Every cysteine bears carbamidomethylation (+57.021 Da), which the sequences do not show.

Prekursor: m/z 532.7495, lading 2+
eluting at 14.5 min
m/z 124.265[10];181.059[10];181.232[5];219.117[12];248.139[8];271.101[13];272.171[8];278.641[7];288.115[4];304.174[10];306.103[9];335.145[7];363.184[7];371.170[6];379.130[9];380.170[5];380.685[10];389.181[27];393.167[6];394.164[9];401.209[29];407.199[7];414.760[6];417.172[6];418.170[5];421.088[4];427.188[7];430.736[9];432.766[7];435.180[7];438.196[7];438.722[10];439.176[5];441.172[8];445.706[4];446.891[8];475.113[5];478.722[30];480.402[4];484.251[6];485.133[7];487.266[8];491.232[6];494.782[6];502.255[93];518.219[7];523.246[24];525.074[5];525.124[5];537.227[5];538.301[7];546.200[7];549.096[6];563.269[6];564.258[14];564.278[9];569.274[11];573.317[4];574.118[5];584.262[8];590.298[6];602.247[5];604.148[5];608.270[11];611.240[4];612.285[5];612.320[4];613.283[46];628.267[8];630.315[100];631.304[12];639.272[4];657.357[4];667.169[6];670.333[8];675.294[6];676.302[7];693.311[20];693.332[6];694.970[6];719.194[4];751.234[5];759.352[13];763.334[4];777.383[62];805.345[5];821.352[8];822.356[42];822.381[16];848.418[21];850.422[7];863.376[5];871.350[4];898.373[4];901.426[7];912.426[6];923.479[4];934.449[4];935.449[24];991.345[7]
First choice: ESAFQTEPR
Posterior probability: 99%
Modified residues: none
Molecular formula: C45H69N13O17
Precursor mass error: -8.4 ppm
Protein match: Ubiquitin protein ligase E3 component n-recognin 4 (UBR4, A0AAA9TU63)
Protein positions: 1808-1816
Taxon: Bos taurus
Observed mass: 1063.484 Da
Order taken from the database: P8-R9
Marked peaks:
m/z 630.315: y5
m/z 502.255: y4
m/z 777.383: y6
m/z 613.283: y5-NH3
m/z 401.209: y3
m/z 935.449: y8
m/z 848.418: y7
m/z 380.685: y6-NH3++
m/z 272.171: y2
m/z 435.180: b4
m/z 484.251: y4-H2O
m/z 417.172: b4-H2O
m/z 288.115: b3
m/z 612.320: y5-H2O

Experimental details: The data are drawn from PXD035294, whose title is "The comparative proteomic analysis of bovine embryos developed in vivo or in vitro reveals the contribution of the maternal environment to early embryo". The analysed material came from Bos taurus. The study compares the proteome of bovine embryos developed in vivo (recovered from superovulated, inseminated donors) with embryos produced in vitro, to assess the maternal contribution to early development. Pools of 4 grade-1 embryos at five stages (4-6 cell, 8-12 cell, morula, compact morula, blastocyst) were analysed by label-free quantitative nanoLC-MS/MS, with 3-4 pools per origin and stage. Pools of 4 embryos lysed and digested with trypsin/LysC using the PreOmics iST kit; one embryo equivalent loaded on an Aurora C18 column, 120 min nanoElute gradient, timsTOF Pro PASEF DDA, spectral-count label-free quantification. Proteolysis: trypsin. The measurements were made on timsTOF.